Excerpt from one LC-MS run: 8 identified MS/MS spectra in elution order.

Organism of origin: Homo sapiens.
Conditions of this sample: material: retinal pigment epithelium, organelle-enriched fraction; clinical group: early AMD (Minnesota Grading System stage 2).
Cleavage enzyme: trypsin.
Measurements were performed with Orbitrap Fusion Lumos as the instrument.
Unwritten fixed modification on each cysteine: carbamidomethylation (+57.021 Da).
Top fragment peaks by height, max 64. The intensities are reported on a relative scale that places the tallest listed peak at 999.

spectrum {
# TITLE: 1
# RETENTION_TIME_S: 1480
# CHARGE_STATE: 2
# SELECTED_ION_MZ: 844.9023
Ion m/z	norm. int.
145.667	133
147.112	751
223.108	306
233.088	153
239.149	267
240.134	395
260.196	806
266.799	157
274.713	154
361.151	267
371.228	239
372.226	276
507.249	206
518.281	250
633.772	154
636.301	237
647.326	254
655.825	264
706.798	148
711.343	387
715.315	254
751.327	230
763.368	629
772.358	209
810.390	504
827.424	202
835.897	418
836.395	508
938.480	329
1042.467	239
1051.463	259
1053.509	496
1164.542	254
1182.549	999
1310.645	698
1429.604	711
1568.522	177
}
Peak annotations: 147.112 is y1 | 260.196 is y2 | 518.281 is y4 | 647.326 is y5 | 810.390 is y6 | 938.480 is y7 | 1053.509 is y8 | 1182.549 is y9 | 1310.645 is y10 | 655.825 is y10 2+ | 763.368 is y12 2+ | 507.249 is b4 | 636.301 is b5 | 751.327 is b6 | 1042.467 is b8 | 1429.604 is b11 | 715.315 is b11 2+ | 371.228 is y3-H2O | 1164.542 is y9-H2O | 711.343 is y11-NH3 2+ | 233.088 is b2-H2O | 361.151 is b3-H2O | 706.798 is b11-NH3 2+ | 223.108 is a2 | 835.897 is p-H2O 2+ | 836.395 is p-NH3 2+
Likeliest peptide: YSQKEDKYEEEIK 99%

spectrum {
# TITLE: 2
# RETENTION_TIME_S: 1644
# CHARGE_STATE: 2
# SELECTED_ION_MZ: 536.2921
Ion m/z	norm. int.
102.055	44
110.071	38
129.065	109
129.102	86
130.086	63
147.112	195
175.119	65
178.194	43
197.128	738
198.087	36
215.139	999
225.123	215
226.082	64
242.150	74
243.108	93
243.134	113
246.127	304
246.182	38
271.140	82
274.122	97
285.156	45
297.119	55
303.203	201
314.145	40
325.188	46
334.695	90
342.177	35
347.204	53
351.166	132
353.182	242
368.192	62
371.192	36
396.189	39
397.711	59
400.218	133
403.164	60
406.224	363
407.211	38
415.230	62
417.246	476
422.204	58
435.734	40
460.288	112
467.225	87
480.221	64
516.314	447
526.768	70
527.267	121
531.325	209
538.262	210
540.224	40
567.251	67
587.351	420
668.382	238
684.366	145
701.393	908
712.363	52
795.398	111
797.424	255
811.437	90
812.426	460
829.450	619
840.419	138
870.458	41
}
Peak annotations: 147.112 is y1 | 246.182 is y2 | 303.203 is y3 | 417.246 is y4 | 516.314 is y5 | 587.351 is y6 | 701.393 is y7 | 829.450 is y8 | 415.230 is y8 2+ | 243.134 is b2 | 371.192 is b3 | 129.102 is y1-H2O | 130.086 is y1-NH3 | 400.218 is y4-NH3 | 684.366 is y7-NH3 | 812.426 is y8-NH3 | 225.123 is b2-H2O | 353.182 is b3-H2O | 467.225 is b4-H2O | 538.262 is b5-H2O | 102.055 is a1 | 215.139 is a2 | 242.150 is internal IQ | 243.108 is internal QN | 271.140 is internal VNG | 285.156 is internal NAV | 314.145 is internal QNA | 342.177 is internal AVNG
Likeliest peptide: EIQNAVNGVK 99%

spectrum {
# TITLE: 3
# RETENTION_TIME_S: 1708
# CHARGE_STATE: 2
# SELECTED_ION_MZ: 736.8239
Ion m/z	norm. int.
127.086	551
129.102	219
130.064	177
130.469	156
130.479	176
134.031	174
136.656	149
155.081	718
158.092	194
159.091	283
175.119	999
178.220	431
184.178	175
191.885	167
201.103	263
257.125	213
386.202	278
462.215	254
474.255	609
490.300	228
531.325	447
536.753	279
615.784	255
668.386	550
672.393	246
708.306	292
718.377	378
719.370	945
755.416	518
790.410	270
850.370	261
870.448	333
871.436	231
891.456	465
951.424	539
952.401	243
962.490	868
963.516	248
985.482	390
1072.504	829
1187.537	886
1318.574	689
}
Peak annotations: 175.119 is y1 | 531.325 is y5 | 668.386 is y6 | 755.416 is y7 | 870.448 is y8 | 985.482 is y9 | 1072.504 is y10 | 536.753 is y10 2+ | 1187.537 is y11 | 1318.574 is y12 | 708.306 is y13 2+ | 155.081 is b2 | 158.092 is y1-NH3 | 127.086 is a2
Likeliest peptide: GPMDSDDSHGSVLR 99%

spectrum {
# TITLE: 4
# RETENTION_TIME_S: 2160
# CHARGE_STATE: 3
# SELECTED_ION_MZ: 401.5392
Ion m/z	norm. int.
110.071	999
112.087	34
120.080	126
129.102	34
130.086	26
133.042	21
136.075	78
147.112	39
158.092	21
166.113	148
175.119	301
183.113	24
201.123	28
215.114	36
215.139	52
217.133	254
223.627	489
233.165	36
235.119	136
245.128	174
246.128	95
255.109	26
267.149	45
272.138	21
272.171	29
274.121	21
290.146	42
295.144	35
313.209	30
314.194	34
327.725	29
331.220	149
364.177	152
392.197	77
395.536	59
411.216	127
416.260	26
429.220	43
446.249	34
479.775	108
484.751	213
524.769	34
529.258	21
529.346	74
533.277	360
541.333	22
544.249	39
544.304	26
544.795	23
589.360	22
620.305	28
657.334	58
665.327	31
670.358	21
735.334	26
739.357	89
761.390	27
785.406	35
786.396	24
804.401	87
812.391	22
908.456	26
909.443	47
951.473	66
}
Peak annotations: 175.119 is y1 | 331.220 is y2 | 166.113 is y2 2+ | 446.249 is y3 | 223.627 is y3 2+ | 411.216 is y6 2+ | 484.751 is y7 2+ | 533.277 is y8 2+ | 235.119 is b2 | 529.258 is b4 | 158.092 is y1-NH3 | 313.209 is y2-H2O | 314.194 is y2-NH3 | 429.220 is y3-NH3 | 215.114 is y3-NH3 2+ | 544.249 is y4-NH3 | 272.138 is y4-H2O 2+ | 657.334 is y5-NH3 | 804.401 is y6-NH3 | 951.473 is y7-NH3 | 524.769 is y8-NH3 2+ | 364.177 is b3-H2O | 739.357 is b6-H2O | 395.536 is p-H2O 3+ | 217.133 is internal PF-CO | 245.128 is internal PF | 267.149 is internal FF-CO | 295.144 is internal FF | 392.197 is internal PFF | 620.305 is internal PFFLD | 735.334 is internal PFFLDD | 110.071 is imm(H) | 112.087 is imm(R-NH3) | 120.080 is imm(F)
Likeliest peptide: HPFFLDDRR 99%

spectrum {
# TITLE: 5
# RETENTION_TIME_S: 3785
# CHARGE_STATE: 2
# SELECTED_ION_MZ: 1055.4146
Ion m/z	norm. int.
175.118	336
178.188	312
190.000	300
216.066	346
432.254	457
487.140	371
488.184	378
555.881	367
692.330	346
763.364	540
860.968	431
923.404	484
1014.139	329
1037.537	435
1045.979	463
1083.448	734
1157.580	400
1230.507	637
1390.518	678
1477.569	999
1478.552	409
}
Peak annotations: 175.118 is y1 | 432.254 is y4 | 692.330 is y6 | 763.364 is y7 | 923.404 is y8 | 1083.448 is y9 | 1230.507 is y10 | 1390.518 is y11 | 1477.569 is y12 | 488.184 is b4-NH3
Likeliest peptide: FNQDQSCFCCAMETGVR 99%

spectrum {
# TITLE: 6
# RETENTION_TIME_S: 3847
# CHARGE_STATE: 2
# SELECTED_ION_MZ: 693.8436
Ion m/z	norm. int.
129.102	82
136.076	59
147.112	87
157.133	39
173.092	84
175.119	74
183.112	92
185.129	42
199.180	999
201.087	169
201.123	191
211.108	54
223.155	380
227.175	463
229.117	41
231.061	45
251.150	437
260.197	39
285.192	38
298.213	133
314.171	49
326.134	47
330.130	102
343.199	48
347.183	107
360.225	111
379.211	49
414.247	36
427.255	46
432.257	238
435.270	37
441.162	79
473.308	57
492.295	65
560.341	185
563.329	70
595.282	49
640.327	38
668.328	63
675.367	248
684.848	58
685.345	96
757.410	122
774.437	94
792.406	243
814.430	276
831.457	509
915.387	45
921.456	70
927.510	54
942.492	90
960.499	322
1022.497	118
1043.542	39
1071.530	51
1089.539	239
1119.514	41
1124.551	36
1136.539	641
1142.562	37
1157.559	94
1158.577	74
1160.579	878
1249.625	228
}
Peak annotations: 175.119 is y1 | 435.270 is y3 | 792.406 is y6 | 921.456 is y7 | 1022.497 is y8 | 1136.539 is y9 | 1249.625 is y10 | 251.150 is b2 | 595.282 is b5 | 1119.514 is y9-NH3 | 347.183 is b3-H2O | 223.155 is a2
Likeliest peptide: HLNTEPMEIFR 99%
Probably mixed in: LIAEEGVDSLNVK [z=2] - 147.112 is y1 | 227.175 is b2 | 298.213 is b3 | 360.225 is y3 | 427.255 is b4 | 473.308 is y4 | 560.341 is y5 | 675.367 is y6 | 774.437 is y7 | 831.457 is y8 | 960.499 is y9 | 1089.539 is y10 | 1160.579 is y11

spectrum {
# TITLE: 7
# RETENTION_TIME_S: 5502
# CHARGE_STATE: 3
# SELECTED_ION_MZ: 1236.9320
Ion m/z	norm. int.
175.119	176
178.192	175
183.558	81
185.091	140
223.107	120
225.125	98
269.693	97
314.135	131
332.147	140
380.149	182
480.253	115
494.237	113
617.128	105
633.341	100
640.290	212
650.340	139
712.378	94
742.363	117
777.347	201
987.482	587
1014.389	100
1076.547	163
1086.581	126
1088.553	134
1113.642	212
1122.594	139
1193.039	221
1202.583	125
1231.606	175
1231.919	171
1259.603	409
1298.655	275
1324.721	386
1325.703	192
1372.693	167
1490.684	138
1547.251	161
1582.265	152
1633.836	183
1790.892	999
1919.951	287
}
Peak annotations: 175.119 is y1 | 480.253 is y4 | 640.290 is y5 | 777.347 is y6 | 987.482 is y8 | 494.237 is y8 2+ | 1202.583 is y10 | 1259.603 is y11 | 1372.693 is y12 | 1193.039 is y21 2+ | 1582.265 is y28 2+ | 332.147 is b3 | 1113.642 is b10 | 1324.721 is b12 | 1633.836 is b15 | 742.363 is y13-NH3 2+ | 185.091 is b2-H2O | 314.135 is b3-H2O | 712.378 is b7-H2O
Likeliest peptide: TTELTALLNRPNPPDVNCSDQLGNTPLHCAAYR 90%

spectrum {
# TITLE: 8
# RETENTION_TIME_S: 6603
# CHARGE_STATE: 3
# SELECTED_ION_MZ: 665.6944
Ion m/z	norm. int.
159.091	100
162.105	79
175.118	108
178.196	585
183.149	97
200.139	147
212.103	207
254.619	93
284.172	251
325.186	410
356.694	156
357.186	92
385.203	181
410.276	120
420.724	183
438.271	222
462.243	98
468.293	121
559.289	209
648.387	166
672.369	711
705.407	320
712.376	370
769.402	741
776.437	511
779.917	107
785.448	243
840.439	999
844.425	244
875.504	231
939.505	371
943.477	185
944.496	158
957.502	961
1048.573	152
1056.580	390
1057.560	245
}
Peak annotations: 284.172 is y2 | 468.293 is y4 | 712.376 is y6 | 356.694 is y6 2+ | 769.402 is y7 | 385.203 is y7 2+ | 840.439 is y8 | 420.724 is y8 2+ | 939.505 is y9 | 325.186 is b3 | 438.271 is b4 | 672.369 is b6 | 785.448 is b7 | 957.502 is b9 | 1056.580 is b10 | 705.407 is y7-CH4SO | 776.437 is y8-CH4SO | 875.504 is y9-CH4SO | 183.149 is a2 | 410.276 is a4 | 212.103 is internal PN | 559.289 is internal PNIYA
Likeliest peptide: IPNIYAIGDVVAGPM(+15.99)LAHK 98%